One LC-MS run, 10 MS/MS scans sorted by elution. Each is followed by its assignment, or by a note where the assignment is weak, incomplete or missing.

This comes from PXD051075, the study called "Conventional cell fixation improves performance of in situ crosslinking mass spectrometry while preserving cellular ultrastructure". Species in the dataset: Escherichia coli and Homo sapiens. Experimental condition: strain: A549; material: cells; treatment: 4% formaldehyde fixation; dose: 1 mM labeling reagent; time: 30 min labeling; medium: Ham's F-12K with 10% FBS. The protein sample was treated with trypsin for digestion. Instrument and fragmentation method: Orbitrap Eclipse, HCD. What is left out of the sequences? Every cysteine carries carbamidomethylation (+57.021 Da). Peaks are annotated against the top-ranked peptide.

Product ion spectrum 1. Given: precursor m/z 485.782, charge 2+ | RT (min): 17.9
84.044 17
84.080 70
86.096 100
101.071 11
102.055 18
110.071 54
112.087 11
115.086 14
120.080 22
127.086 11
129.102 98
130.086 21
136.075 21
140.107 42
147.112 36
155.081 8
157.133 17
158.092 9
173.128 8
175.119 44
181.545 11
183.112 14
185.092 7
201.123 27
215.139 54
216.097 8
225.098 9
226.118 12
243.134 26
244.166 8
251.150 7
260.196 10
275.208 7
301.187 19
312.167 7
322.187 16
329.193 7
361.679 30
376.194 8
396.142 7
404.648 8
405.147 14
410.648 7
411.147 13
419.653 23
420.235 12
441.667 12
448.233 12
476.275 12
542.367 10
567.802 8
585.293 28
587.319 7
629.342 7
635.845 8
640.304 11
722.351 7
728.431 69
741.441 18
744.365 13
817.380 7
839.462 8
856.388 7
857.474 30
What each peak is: 147.112 (y1 +K) | 244.166 (y2 +P) | 301.187 (y3 +G) | 542.367 (y5 +LK) | 728.431 (y7 +GE) | 857.474 (y8 +E) | 243.134 (b2 +LE) | 129.102 (y1-H2O) | 130.086 (y1-NH3) | 839.462 (y8-H2O) | 420.235 (y8-H2O(2+)) | 215.139 (a2) | 84.044 (imm(E-H2O)) | 84.080 (imm(K-NH3)) | 86.096 (imm(L/I)) | 102.055 (imm(E))
Call: LEGELKGPK
Conf.: 99%

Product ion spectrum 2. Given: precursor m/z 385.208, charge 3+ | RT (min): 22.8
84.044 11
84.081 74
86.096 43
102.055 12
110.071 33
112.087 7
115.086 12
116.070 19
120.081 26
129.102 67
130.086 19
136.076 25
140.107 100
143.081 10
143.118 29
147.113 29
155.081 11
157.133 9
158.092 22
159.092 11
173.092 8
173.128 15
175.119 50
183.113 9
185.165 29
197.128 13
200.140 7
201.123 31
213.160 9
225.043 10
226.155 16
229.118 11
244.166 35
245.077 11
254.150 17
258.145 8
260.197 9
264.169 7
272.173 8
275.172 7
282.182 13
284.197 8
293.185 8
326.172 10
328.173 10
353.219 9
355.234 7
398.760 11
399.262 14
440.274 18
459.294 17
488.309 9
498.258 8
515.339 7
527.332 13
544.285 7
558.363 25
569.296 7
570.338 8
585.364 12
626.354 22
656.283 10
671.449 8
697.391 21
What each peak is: 147.113 (y1 +K) | 440.274 (y3 +HR) | 626.354 (y4 +W) | 697.391 (y5 +A) | 229.118 (b2 +VE) | 129.102 (y1-H2O) | 130.086 (y1-NH3) | 201.123 (a2) | 84.044 (imm(E-H2O)) | 84.081 (imm(K-NH3)) | 86.096 (imm(L/I)) | 102.055 (imm(E)) | 110.071 (imm(H)) | 112.087 (imm(R-NH3)) | 159.092 (imm(W))
Call: VEDLAWHRK
Conf.: 99%

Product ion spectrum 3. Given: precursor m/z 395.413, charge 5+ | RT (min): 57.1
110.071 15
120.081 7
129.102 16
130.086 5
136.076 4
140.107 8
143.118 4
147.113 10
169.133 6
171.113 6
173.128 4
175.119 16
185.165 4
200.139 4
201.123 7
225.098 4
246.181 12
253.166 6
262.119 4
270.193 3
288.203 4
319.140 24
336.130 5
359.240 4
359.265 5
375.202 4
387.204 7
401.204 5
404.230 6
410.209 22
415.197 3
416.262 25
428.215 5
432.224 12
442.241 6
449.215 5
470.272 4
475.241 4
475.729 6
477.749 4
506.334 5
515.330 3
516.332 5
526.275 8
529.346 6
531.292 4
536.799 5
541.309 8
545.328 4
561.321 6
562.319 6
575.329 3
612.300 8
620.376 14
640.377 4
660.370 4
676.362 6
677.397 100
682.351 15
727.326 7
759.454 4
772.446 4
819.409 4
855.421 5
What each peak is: 175.119 (y1 +R) | 475.241 (y3 +NW) | 612.300 (y4 +H) | 727.326 (y5 +D) | 855.421 (y6 +K) | 428.215 (y6(2+)) | 477.749 (y7(2+) +V) | 526.275 (y8(2+) +P) | 449.215 (b4-NH3) | 110.071 (imm(H))
Call: LQSHLLTEPVKDHNWR
Conf.: 90%
Probable second peptide in the scan: IGNFIVK (2+), giving 147.113 (y1) | 171.113 (b2) | 246.181 (y2) | 359.265 (y3) | 432.224 (b4) | 506.334 (y4) | 620.376 (y5) | 677.397 (y6)

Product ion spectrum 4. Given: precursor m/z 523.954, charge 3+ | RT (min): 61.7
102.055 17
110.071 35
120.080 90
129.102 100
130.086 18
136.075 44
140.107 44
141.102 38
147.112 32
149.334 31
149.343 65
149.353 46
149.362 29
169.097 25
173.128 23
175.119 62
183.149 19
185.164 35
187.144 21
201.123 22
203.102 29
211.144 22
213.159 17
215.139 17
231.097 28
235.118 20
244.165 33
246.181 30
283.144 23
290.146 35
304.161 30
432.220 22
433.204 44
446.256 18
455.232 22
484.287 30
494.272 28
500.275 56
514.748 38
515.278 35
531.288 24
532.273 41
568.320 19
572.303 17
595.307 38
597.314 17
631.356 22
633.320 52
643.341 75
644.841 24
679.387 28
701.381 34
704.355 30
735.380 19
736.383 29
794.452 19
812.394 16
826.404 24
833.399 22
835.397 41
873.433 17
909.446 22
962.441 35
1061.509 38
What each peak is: 175.119 (y1 +R) | 304.161 (y2 +E) | 433.204 (y3 +E) | 532.273 (y4 +V) | 633.320 (y5 +T) | 704.355 (y6 +A) | 833.399 (y7 +E) | 962.441 (y8 +E) | 1061.509 (y9 +V) | 595.307 (y10(2+) +K) | 644.841 (y11(2+) +V) | 701.381 (y12(2+) +L) | 500.275 (y13(3+) +P) | 169.097 (b2 +AP) | 141.102 (a2) | 102.055 (imm(E))
Call: APLVKVEEATVEER
Conf.: 99%

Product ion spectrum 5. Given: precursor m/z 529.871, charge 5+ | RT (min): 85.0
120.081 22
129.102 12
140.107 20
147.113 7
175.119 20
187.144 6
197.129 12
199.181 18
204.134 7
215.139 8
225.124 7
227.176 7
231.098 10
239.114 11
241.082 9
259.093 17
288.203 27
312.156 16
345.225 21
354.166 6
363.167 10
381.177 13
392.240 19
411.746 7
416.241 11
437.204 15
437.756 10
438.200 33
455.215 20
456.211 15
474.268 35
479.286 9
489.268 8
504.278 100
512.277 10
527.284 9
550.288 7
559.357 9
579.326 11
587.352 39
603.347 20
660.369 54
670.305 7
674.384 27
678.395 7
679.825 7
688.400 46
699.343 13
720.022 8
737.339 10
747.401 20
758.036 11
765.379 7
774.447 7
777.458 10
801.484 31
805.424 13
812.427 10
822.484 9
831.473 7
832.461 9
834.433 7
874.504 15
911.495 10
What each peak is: 175.119 (y1 +R) | 456.211 (y7(2+)) | 679.825 (y11(2+)) | 737.339 (y12(2+) +D) | 720.022 (y18(3+)) | 758.036 (y19(3+) +N) | 227.176 (b2 +LL) | 812.427 (b7-H2O) | 199.181 (a2) | 120.081 (imm(F))
Call: LLFNDVQTLKDGRHPQGEQMYR
Conf.: 90%
Probable second peptide in the scan: EELTLEGIR (2+), giving 259.093 (b2) | 288.203 (y2) | 345.225 (y3) | 474.268 (y4) | 587.352 (y5) | 688.400 (y6) | 801.484 (y7)

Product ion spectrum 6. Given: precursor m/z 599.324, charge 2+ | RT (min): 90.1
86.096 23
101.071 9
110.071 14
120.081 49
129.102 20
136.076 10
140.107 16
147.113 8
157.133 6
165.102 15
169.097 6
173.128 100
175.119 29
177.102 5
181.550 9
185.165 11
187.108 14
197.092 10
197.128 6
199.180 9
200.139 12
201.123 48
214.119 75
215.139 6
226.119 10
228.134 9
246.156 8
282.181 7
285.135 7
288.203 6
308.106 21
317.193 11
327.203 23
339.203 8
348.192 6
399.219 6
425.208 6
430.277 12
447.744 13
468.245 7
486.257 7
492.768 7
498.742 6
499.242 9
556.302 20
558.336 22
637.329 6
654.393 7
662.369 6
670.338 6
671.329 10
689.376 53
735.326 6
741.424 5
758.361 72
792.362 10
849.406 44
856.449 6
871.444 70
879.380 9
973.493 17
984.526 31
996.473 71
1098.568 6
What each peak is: 175.119 (y1 +R) | 288.203 (y2 +L) | 556.302 (y4 +MH) | 671.329 (y5 +D) | 758.361 (y6 +S) | 871.444 (y7 +L) | 984.526 (y8 +I) | 492.768 (y8(2+)) | 1098.568 (y9 +N) | 214.119 (b2 +VN) | 327.203 (b3 +I) | 197.092 (b2-NH3) | 86.096 (imm(L/I)) | 110.071 (imm(H))
Call: VNILSDMHLR
Conf.: 99%
Probable second peptide in the scan: TVFCMQLAAR (2+), giving 201.123 (b2) | 246.156 (y2) | 317.193 (y3) | 348.192 (b3) | 430.277 (y4) | 558.336 (y5) | 689.376 (y6) | 849.406 (y7) | 996.473 (y8)

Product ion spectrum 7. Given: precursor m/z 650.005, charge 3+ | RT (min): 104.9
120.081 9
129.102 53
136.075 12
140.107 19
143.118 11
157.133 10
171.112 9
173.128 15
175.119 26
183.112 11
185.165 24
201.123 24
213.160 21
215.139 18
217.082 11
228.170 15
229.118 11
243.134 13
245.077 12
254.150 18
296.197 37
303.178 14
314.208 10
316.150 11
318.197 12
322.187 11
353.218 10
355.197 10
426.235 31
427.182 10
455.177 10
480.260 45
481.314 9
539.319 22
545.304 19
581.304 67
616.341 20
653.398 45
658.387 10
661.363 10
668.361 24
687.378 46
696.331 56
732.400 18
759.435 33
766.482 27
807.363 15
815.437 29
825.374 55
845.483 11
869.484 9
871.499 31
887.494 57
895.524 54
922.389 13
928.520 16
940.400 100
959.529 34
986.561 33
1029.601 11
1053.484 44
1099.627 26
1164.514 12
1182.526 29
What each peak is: 175.119 (y1 +R) | 322.187 (y2 +F) | 480.260 (y4 +GT) | 581.304 (y5 +T) | 696.331 (y6 +D) | 825.374 (y7 +E) | 940.400 (y8 +D) | 1053.484 (y9 +L) | 1182.526 (y10 +E) | 228.170 (b2 +KV) | 481.314 (b5 +PGV) | 653.398 (b7 +TA) | 766.482 (b8 +I) | 895.524 (b9 +E) | 807.363 (y7-H2O) | 922.389 (y8-H2O) | 1164.514 (y10-H2O) | 183.112 (b4-NH3(2+)) | 318.197 (b7-H2O(2+)) | 173.128 (int(VT-CO)) | 201.123 (int(VT)) | 215.139 (int(IE-CO)) | 217.082 (int(DT)) | 229.118 (int(LD)) | 243.134 (int(IE)) | 245.077 (int(DE)) | 254.150 (int(VPG)) | 353.218 (int(VPGV)) | 355.197 (int(PGVT)) | 426.235 (int(PGVTA)) | 539.319 (int(PGVTAI)) | 120.081 (imm(F))
Call: KVPGVTAIELDEDTGTFR
Conf.: 99%

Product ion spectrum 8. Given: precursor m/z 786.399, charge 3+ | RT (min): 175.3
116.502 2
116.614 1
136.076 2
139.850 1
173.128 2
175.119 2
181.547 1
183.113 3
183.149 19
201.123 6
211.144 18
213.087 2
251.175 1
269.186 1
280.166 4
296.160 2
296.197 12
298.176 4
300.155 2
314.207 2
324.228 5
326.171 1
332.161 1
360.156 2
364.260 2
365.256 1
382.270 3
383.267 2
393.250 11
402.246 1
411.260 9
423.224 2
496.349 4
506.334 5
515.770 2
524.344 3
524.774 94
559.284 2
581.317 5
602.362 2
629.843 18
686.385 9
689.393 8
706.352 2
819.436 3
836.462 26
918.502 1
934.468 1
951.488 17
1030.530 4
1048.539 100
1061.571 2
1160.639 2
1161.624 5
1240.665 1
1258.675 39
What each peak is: 175.119 (y1 +R) | 559.284 (y5) | 819.436 (y7 +IF) | 918.502 (y8 +V) | 136.076 (imm(Y))
Call: LQSYVDAGTPMYLVIFPEGTR
Conf.: 85%

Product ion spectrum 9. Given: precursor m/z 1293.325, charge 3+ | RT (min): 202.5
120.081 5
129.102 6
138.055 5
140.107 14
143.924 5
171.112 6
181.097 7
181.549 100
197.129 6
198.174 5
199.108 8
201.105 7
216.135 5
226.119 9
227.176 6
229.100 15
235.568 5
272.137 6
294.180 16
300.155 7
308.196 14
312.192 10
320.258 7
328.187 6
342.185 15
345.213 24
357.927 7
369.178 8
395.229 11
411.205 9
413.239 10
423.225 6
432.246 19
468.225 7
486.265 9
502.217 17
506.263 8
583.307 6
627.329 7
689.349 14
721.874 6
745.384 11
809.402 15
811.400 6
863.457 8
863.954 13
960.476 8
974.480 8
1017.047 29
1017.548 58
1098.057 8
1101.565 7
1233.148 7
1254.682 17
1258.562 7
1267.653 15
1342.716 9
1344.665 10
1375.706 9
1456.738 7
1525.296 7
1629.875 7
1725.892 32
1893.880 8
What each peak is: 345.213 (y3 +PTK) | 432.246 (y4 +S) | 1254.682 (y12) | 1725.892 (y16) | 863.457 (y16(2+)) | 1017.047 (y19(2+) +PPL) | 1267.653 (y23(2+)) | 369.178 (b4) | 583.307 (b6 +TL) | 960.476 (b9 +TFE) | 1344.665 (b13) | 129.102 (y1-H2O) | 328.187 (y3-NH3) | 294.180 (int(PTL-H2O)) | 300.155 (int(EAV)) | 308.196 (int(PPL)) | 312.192 (int(PTL)) | 342.185 (int(PML)) | 413.239 (int(PTLT)) | 468.225 (int(LCPP)) | 502.217 (int(PMLC)) | 689.349 (int(PTLTFE)) | 120.081 (imm(F)) | 863.954 (y16(2+)+i) | 1017.548 (y19(2+)+i)
Call: AAEPTLTFEAVDVPMLCPPLPWTSPHSGAFLLSPTK
Conf.: 90%

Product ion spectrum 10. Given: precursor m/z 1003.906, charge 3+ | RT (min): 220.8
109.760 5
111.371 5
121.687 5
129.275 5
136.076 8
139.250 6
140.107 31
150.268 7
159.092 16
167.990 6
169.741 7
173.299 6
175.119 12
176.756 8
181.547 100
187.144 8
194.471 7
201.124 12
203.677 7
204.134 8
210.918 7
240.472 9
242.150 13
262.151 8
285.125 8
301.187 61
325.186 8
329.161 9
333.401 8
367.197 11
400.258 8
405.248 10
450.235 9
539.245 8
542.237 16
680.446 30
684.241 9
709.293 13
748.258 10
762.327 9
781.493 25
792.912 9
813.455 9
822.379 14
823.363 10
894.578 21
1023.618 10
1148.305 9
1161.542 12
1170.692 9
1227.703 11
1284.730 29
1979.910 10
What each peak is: 175.119 (y1 +R) | 262.151 (y2 +S) | 1170.692 (y11) | 201.124 (b2 +LS) | 781.493 (b8)
Call: LSSLIIGPSKERTLSADASVNTLPVVVSR
Conf.: 60%